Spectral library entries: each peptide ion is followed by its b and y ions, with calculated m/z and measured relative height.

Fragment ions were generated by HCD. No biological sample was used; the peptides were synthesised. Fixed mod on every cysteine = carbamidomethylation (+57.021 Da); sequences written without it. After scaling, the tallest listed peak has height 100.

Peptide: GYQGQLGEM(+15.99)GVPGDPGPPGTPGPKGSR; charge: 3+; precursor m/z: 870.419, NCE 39
175.119 15 y1+
221.092 28 b2+
224.137 4 y4++
262.151 4 y2+
272.664 4 y5++
319.172 18 y3+
349.151 21 b3+
349.701 22 y7++
400.225 5 y8++
406.172 21 b4+
428.735 3 y9++
447.267 3 y4+
477.262 28 y10++
525.788 87 y11++
534.231 4 b5+
544.320 15 y5+
554.299 12 y12++
601.342 14 y6+
602.825 35 y13++
647.315 3 b6+
660.339 2 y14++
698.394 100 y7+
737.376 10 y16++
799.442 8 y8+
856.464 20 y9+
953.516 61 y10+
1050.569 24 y11+
1107.591 15 y12+
1204.643 95 y13+
1319.670 1 y14+
1376.692 1 y15+
1473.745 15 y16+

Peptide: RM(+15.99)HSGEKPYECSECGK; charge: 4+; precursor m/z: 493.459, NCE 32
147.113 19 y1+
204.134 22 y2+
221.105 63 b3++
264.621 22 b4++
364.165 47 y3+
370.639 20 y6++
411.189 11 b10+++
421.701 18 b7++
441.203 61 b3+
493.208 24 y4+
551.759 14 b9++
556.564 15 y14+++
580.240 100 y5+
616.280 18 b10++
696.295 12 b11++
714.299 12 b6+
722.298 35 y12++
740.270 76 y6+
765.814 45 y13++
804.333 19 b13++
869.313 24 y7+
1129.429 31 y9+

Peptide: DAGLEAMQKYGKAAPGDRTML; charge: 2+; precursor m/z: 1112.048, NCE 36
132.102 2 y1+
187.071 18 b2+
244.093 57 b3+
357.177 25 b4+
486.219 24 b5+
520.291 49 y4+
557.257 37 b6+
635.318 4 y5+
688.297 16 b7+
692.340 4 y6+
704.374 6 y13++
768.404 5 y14++
789.392 100 y7+
816.356 7 b8+
833.924 6 y15++
860.429 44 y8+
869.442 13 y16++
931.467 52 y9+
933.964 6 y17++
990.506 3 y18++
1019.016 7 y19++
1046.501 6 b20++
1054.535 14 y20++
1059.562 16 y10+
1107.514 12 b10+
1116.583 70 y11+
1279.646 56 y12+
1407.741 19 y13+
1434.705 6 b14+
1535.800 7 y14+

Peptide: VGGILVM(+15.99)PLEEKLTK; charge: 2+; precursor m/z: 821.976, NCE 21
147.113 10 y1+
248.160 7 y2+
327.203 14 b4+
361.245 7 y3+
440.287 49 b5+
489.340 6 y4+
539.355 55 b6+
618.382 11 y5+
658.878 35 y11++
686.391 56 b7+
743.931 22 y13++
748.923 12 b14++
957.562 100 y8+
1104.597 80 y9+
1203.665 38 y10+
1316.749 19 y11+

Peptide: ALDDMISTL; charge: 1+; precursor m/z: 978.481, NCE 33
185.128 48 b2+
233.150 12 y2+
300.155 27 b3+
320.182 4 y3+
415.182 100 b4+
546.223 84 b5+
659.307 9 b6+

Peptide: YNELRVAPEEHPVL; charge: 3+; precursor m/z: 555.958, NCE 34
132.102 10 y1+
231.170 16 y2+
278.114 32 b2+
328.223 100 y3+
338.674 22 b5++
388.208 4 b6++
407.156 6 b3+
410.714 18 y7++
423.727 1 b7++
465.282 11 y4+
520.240 1 b4+
536.775 1 b9++
573.817 4 y10++
594.325 8 y5+
601.296 1 b10++
630.359 14 y11++
669.826 5 b11++
676.341 18 b5+
694.880 19 y12++
718.352 1 b12++
723.367 7 y6+
751.902 31 y13++
775.410 11 b6+
820.420 38 y7+
846.447 12 b7+
891.457 3 y8+
990.525 2 y9+
1072.542 4 b9+
1201.585 10 b10+

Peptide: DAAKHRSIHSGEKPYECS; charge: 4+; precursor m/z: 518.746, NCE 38
106.050 65 y1+
187.071 40 b2+
258.108 6 b3+
266.081 55 y2+
339.518 14 b9+++
340.185 5 b6++
368.528 3 b10+++
383.701 3 b7++
386.203 6 b4+
387.535 4 b11+++
430.550 9 b12+++
440.243 10 b8++
473.248 12 b13+++
505.599 11 b14+++
508.773 56 b9++
523.262 4 b5+
552.289 23 b10++
559.953 13 b15+++
580.800 20 b11++
602.968 18 b16+++
629.304 8 y16+++
645.321 100 b12++
655.239 8 y5+
679.363 4 b6+
709.368 31 b13++
766.395 10 b7+
879.480 13 b8+
1016.538 9 b9+
1289.635 6 b12+

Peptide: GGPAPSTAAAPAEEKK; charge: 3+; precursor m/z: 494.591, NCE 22
115.050 3 b2+
147.113 1 y1+
202.629 1 y3++
212.103 20 b3+
275.208 2 y2+
283.140 21 b4+
351.195 13 y6++
380.193 1 b5+
386.714 2 y7++
404.250 1 y3+
422.232 1 y8++
457.751 1 y9++
467.225 1 b6+
508.275 2 y10++
533.293 1 y4+
551.791 3 y11++
568.273 1 b7+
600.317 100 y12++
604.330 1 y5+
635.836 11 y13++
639.310 1 b8+
684.362 10 y14++
701.383 10 y6+
710.347 2 b9+
772.420 2 y7+
781.384 1 b10+
843.457 2 y8+
914.494 1 y9+
1015.542 1 y10+
1078.516 1 b13+
1102.574 1 y11+
1199.627 1 y12+

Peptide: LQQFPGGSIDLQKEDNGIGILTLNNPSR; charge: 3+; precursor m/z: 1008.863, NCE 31
175.119 14 y1+
242.150 92 b2+
359.204 22 y3+
370.208 100 b3+
473.247 11 y4+
517.277 30 b4+
587.290 20 y5+
614.330 4 b5+
700.374 13 y6+
801.421 32 y7+
815.405 4 b8+
914.505 30 y8+
1027.589 7 y9+
1084.611 39 y10+
1254.656 58 y24++
1328.190 7 y25++
1368.759 11 y13+
1425.735 6 b27++
1483.786 7 y14+
1612.829 10 y15+